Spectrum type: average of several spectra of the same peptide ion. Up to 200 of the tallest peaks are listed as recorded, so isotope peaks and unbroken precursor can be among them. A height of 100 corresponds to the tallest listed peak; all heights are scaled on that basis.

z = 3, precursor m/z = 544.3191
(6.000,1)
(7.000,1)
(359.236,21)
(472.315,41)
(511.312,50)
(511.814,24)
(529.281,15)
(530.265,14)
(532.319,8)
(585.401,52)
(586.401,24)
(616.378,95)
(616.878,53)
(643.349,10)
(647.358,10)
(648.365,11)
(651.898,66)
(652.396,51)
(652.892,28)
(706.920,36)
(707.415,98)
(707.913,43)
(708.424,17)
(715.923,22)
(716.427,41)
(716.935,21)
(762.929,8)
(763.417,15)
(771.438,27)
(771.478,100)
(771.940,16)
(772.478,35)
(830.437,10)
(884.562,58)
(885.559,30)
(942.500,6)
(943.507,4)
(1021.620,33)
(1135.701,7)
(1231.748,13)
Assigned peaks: 359.24 (y3) | 472.32 (y4) | 511.31 (y8(2+)) | 511.81 (y8(2+) iso1) | 585.40 (y5) | 586.40 (y5 iso1) | 616.38 (y10(2+)) | 616.88 (y10(2+) iso1) | 647.36 (int. PLHLW) | 651.90 (y11(2+)) | 652.40 (y11(2+) iso1) | 652.89 (y11(2+) iso2) | 707.42 (y12-NH3(2+)) | 707.91 (y12-NH3(2+) iso1) | 708.42 (y12-NH3(2+) iso2) | 715.92 (y12(2+)) | 771.44 (y13-H2O(2+)) | 771.48 (y6) | 771.94 (y13-H2O(2+) iso1) | 772.48 (y6 iso1) | 884.56 (y7) | 885.56 (y7 iso1) | 1021.62 (y8) | 1231.75 (y10)
Sequences that fit: {"AEQAPLHLWLIIAR": "very strong, 99%"}
Modifications: none | Formula: C77H123N21O18 | Theoretical neutral mass: 1629.9355 Da | Matched intensity: 83%

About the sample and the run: Sample species: Zea mays. Fragmentation method: CID.